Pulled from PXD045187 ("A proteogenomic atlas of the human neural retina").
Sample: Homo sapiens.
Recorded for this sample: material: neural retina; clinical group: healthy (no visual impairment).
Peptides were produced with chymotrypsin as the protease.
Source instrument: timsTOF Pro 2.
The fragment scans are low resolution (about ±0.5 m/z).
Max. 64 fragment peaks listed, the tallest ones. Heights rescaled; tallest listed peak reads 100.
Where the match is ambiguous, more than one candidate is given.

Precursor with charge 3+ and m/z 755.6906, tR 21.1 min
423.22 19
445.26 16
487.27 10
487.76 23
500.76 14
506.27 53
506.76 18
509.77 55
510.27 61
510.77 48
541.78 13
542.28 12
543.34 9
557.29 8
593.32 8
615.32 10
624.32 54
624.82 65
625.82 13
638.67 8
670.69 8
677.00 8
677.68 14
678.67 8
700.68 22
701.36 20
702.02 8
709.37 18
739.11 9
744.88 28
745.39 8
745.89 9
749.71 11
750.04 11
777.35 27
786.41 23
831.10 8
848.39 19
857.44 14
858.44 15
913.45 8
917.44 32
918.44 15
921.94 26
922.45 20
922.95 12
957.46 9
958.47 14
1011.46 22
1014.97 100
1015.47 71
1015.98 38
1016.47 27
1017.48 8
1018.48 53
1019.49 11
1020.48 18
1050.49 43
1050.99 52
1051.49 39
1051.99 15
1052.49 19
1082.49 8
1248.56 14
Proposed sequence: KLEATQDMTPSSKAPQEADAF 99%
Calculated mass: 2264.0631 Da
Precursor error: -5.8 ppm
Protein's organism: Homo sapiens
Peak annotations: 423.22: y4, 777.35: y7, 848.39: y8, 624.32: y12++, 786.41: b7, 917.44: b8, 1018.48: b9, 509.77: b9++, 709.37: b13++, 744.88: b14++, 857.44: b16++, 921.94: b17++, 957.46: b18++, 638.67: b18+++, 1014.97: b19++, 1050.99: b20++, 958.47: y9-H2O, 615.32: y12-H2O++ or b17+++, 749.71: p-H2O+++, 918.44: b8 M+1, 1019.49: b9 M+1